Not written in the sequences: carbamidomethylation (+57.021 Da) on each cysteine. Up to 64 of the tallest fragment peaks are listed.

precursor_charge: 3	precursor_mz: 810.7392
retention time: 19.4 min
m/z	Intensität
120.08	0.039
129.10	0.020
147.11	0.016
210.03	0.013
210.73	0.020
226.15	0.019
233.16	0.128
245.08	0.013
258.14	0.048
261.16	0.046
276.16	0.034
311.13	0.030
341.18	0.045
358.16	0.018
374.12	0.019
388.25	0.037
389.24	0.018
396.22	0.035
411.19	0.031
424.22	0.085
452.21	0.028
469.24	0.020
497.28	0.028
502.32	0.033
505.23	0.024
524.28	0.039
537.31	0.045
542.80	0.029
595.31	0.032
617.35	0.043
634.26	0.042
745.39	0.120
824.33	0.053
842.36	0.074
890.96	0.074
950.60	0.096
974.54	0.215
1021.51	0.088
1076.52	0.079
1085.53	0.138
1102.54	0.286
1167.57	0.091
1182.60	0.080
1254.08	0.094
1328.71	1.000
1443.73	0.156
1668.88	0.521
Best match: FLEDEQPKDPEQTKQDLIEK 99%
Modifications: none
Formula: C106H168N26O39
Theoretical neutral mass: 2429.1962 Da
Precursor error: -0.2 ppm
Intensity explained: 61%
Cleavages seen: 11 of 19
Protein: Uncharacterized protein (CHLRE_06g278195v5, A8J906)
Observed mass: 2429.196 Da
Assignments: 120.08 -> immonium F, 129.10 -> y1-18, 147.11 -> y1, 226.15 -> internal PK, 233.16 -> a2, 245.08 -> internal ED, 258.14 -> y2-18, 261.16 -> b2, 276.16 -> y2, 341.18 -> internal PKD, 374.12 -> internal EDE, 389.24 -> y3, 469.24 -> internal QPKD, 502.32 -> y4, 505.23 -> b4, 542.80 -> y9-18^2, 617.35 -> y5, 634.26 -> b5, 842.36 -> b7-17, 1076.52 -> y18-18^2, 1085.53 -> y18^2, 1328.71 -> y11, 1443.73 -> y12, 1668.88 -> y14

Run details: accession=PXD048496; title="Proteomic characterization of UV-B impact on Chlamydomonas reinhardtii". The sample derives from Chlamydomonas reinhardtii. Sample details: material: cells, membrane-enriched pellet; treatment: UV-B; time: 16 h; medium: High Salt Medium. Digested with trypsin. Mass spectrometer used: Q Exactive HF.